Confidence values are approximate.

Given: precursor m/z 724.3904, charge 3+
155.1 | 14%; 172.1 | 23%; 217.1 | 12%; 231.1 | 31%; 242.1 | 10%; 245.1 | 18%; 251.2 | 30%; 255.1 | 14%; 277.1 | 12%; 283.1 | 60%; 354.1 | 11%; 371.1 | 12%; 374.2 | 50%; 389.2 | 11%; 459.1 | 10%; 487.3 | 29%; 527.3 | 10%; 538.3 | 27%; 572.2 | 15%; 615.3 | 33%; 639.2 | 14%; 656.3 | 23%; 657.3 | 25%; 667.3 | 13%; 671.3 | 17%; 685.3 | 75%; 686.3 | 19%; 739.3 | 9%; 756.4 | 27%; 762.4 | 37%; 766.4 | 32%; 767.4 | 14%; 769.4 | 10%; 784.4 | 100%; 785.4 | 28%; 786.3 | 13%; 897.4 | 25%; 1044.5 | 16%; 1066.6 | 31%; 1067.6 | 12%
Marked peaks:
| m/z | ion |
|---|---|
| 231.1 | y2 +VL |
| 251.2 | b2 +LH |
| 538.3 | b5 +TDA |
| 685.3 | b6 +F |
| 784.4 | b7 +V |
| 1066.6 | b10 +PGQ |
| 656.3 | b12++ +PF |
| 667.3 | b6-H2O |
| 766.4 | b7-H2O |
| 657.3 | a6 |
| 756.4 | a7 |
| 686.3 | b6 iso1 |
| 767.4 | b7-H2O iso1 |
| 785.4 | b7 iso1 |
| 1067.6 | b10 iso1 |
Best match: LHTDAFVPGQPFELQFLVL
Confidence: 0.90
Modified residues: none | Formula: C105H155N23O27 | Calculated mass: 2170.1463 Da | Share of listed intensity explained: 50% | Precursor neutral mass: 2170.149 Da | Peptide ends: one end was not made by the enzyme

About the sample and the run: Cleaved with trypsin. The fragmentation method was HCD. MS2 resolution: low (0.5 m/z tolerance).